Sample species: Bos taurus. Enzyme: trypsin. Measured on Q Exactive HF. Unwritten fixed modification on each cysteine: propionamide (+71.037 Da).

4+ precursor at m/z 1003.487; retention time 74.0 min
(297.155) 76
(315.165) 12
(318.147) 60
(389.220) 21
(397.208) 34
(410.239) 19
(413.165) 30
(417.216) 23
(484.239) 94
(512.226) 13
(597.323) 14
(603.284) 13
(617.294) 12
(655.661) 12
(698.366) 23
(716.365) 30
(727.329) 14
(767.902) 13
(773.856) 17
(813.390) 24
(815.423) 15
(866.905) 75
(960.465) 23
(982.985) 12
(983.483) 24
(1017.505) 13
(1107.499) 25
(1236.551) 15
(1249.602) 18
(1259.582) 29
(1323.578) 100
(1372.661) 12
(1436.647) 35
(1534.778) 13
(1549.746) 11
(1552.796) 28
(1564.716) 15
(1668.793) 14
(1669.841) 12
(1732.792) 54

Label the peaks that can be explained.
- 397.208: y(3)+ +YSK
- 484.239: y(4)+ +S
- 597.323: y(5)+ +I
- 698.366: y(6)+ +T
- 813.390: y(7)+ +D
- 960.465: y(8)+ +F
- 1107.499: y(9)+ +M[+15.9949]
- 1236.551: y(10)+ +E
- 1323.578: y(11)+ +S
- 1436.647: y(12)+ +I
- 1564.716: y(13)+ +Q
- 1732.792: y(15)+ +PA
- 866.905: y(15)++
- 318.147: b(3)+ +VM[+15.9949]A
- 417.216: b(4)+ +V
- 603.284: b(6)+ +DA
- 716.365: b(7)+ +L
- 815.423: b(8)+ +V
- 1552.796: b(15)+
- 982.985: b(19)++
- 1259.582: y(11)-CH4SO+
- 1372.661: y(12)-CH4SO+
- 773.856: y(13)-H2O++
- 1534.778: b(15)-H2O+
- 767.902: b(15)-H2O++
- 389.220: a(4)+
- 297.155: int(PAQ)
- 315.165: int(VNT)
- 410.239: int(PAQI)
- 413.165: int(PADE)
- 983.483: b(19)++ isotope

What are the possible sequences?
VM[+15.9949]AVDALVTSHPLTTPADEVNTPAQISEM[+15.9949]FDTISYSK, very strong

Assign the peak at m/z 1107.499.
m/z 1107.499, ion y(9)+, the last 9 residues (MFDTISYSK), charge 1+.

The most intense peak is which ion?
m/z 1323.578 is due to y(11)+, that is, the last 11 residues (SEMFDTISYSK), charge 1+.

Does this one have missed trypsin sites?
None were missed.

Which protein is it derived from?
Alanyl aminopeptidase (Q8MII9), residues 78 to 114.